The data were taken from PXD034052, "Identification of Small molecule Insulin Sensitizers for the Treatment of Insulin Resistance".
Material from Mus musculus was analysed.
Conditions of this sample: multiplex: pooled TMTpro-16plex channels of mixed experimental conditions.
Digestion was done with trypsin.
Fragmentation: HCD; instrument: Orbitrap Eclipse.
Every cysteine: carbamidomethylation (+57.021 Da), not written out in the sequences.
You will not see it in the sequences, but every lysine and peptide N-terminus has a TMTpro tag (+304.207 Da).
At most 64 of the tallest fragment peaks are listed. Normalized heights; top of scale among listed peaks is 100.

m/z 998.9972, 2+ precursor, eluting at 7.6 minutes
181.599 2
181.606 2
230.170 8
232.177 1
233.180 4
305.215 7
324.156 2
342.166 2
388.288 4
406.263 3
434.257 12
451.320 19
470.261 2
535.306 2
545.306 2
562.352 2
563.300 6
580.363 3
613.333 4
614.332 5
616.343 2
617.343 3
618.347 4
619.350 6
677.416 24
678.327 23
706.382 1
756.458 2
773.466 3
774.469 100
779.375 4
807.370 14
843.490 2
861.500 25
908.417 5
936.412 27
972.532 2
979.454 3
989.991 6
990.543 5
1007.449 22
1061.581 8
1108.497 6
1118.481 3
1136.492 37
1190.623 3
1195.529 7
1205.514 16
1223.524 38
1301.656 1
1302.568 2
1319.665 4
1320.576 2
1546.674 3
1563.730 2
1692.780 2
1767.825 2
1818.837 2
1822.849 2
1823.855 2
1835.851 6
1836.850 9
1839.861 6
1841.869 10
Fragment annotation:
305.215,whole tag
324.156,internal PPE
406.263,a(1)
434.257,b(1)
451.320,y(1)
535.306,a(2)
562.352,y(2)-H2O
563.300,b(2)
580.363,y(2)
677.416,y(3)
678.327,b(3)
756.458,y(4)-H2O
774.469,y(4)
779.375,a(4)
807.370,b(4)
843.490,y(5)-H2O
861.500,y(5)
908.417,a(5)
936.412,b(5)
972.532,y(6)-H2O
979.454,a(6)
989.991,prec-H2O^2+
990.543,y(6)
1007.449,b(6)
1061.581,y(7)
1108.497,a(7)
1118.481,b(7)-H2O
1136.492,b(7)
1190.623,y(8)
1195.529,a(8)
1205.514,b(8)-H2O
1223.524,b(8)
1301.656,y(9)-H2O
1302.568,b(9)-H2O
1319.665,y(9)
1320.576,b(9)
1546.674,b(11)
1563.730,y(11)
Suggested sequence: EEDEEAESPPEK
Confidence: 0.99
Close rivals: nothing close
Mods: only the fixed ones | Elemental formula: C72[13C]14H135N15[15N]4O34 | Calculated monoisotopic mass: 1995.9770 Da | Share of listed intensity explained: 82% | Cleavages seen: 11 of 11 | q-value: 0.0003 | Protein match: Nuclear ubiquitous casein and cyclin-dependent kinase substrate 1 (Nucks1, Q80XU3) | Protein's organism: Mus musculus